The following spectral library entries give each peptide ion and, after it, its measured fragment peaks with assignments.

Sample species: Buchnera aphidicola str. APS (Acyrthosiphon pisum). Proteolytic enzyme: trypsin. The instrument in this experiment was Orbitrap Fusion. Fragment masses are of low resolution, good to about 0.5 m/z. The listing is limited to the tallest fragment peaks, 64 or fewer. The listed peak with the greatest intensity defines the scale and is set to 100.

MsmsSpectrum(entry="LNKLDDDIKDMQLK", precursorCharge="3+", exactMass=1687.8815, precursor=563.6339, mass_to_charge=[129.12, 667.66, 438.41, 147.08, 634.42, 130.06, 731.61, 762.48, 136.08, 260.19, 120.23, 183.05, 226.14, 814.47, 173.08, 788.87, 586.14, 381.73, 201.15, 610.63, 519.38, 243.23, 635.41, 211.19, 171.11, 554.43, 175.18, 375.20, 187.09, 529.57, 506.83, 763.50, 546.35, 487.79, 242.15, 441.05, 367.08, 701.42, 850.50, 664.40, 439.51, 294.28, 215.19, 737.38, 199.17, 249.16, 496.27, 794.64, 678.19, 525.67, 131.14, 558.30, 228.17, 732.45, 185.18, 553.41, 246.20, 609.36, 616.36, 451.42, 652.43, 651.50, 463.36, 577.52], y=[100, 35, 35, 31, 28, 24, 22, 22, 20, 20, 18, 18, 17, 17, 17, 16, 16, 15, 15, 15, 14, 13, 13, 13, 12, 12, 12, 12, 12, 11, 11, 11, 11, 11, 11, 11, 11, 11, 10, 10, 10, 10, 10, 10, 10, 10, 10, 10, 10, 10, 10, 10, 9, 9, 9, 9, 9, 9, 8, 8, 8, 8, 8, 8], label=["y1-H2O", "y11++", "y7++", "y1", "y5", "", "y12++", "y6", "", "y2 or y4++", "", "", "", "b7", "", "", "b10++", "", "", "", "y4", "y2-NH3", "y5 13C", "b2-NH3", "", "", "", "", "", "", "", "y6 13C", "", "", "", "", "", "", "", "", "", "", "", "", "", "", "", "", "", "", "", "", "b2", "", "", "y9++", "", "", "y5-H2O", "", "", "b11++", "", ""])
Confidence in the match: secure, 99%